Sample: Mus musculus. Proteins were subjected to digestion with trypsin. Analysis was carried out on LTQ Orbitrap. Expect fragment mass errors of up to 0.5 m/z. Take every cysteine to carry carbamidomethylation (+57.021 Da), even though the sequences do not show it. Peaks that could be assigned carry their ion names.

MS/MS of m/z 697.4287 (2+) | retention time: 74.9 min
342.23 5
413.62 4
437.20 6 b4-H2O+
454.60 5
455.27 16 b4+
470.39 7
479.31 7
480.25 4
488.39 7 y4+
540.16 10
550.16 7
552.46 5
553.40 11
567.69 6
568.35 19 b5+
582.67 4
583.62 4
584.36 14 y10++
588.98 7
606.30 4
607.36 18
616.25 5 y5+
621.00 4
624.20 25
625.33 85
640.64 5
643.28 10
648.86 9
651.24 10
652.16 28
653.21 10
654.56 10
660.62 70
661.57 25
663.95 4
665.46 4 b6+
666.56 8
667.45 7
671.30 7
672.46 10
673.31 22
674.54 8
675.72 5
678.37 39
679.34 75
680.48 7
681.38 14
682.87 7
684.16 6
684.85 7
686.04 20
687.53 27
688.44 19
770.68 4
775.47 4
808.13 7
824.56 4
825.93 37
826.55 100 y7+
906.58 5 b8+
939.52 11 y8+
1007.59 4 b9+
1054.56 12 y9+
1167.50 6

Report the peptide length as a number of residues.
Length: 12 residues.

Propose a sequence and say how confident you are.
{"LLLDIPLQTPHK[+6.0201]": "99%"}